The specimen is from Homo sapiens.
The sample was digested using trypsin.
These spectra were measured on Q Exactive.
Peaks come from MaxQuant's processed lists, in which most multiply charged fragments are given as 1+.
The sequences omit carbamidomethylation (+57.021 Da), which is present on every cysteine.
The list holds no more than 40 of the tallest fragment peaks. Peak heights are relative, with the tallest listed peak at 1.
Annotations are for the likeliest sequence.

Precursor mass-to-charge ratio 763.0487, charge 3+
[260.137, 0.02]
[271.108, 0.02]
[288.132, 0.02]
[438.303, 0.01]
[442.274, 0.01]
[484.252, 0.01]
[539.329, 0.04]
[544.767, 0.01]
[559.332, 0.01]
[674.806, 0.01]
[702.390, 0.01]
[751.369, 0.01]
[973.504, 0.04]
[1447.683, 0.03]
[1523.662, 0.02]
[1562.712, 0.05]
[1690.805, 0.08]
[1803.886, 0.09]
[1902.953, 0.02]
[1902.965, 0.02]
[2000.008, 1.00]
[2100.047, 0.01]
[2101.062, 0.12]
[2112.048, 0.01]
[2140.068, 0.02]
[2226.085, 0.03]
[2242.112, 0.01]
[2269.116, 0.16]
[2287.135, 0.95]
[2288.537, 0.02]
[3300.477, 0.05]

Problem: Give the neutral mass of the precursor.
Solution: That works out to 2286.124 Da: (m/z − 1.00728) × 3.

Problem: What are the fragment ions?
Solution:
y4: 559.332
y8: 973.504
y9²⁺ +D: 544.767
y11²⁺ +ME: 674.806
y12 +V: 1447.683
y13 +D: 1562.712
y14 +K: 1690.805
y15 +I: 1803.886
y16 +V: 1902.965
y17 +P: 2000.008
y18 +T: 2101.062
b2 +WT: 288.132
b4 +PV: 484.252
a2: 260.137
parent: 2287.135

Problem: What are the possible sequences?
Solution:
1. WTPVIKDVMEDAVEDRLDR	firm

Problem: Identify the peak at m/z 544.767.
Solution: m/z 544.767 is assigned as y9²⁺, that is, the last 9 residues (DAVEDRLDR), charge 2+.

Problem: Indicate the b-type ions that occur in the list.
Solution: b2 and b4.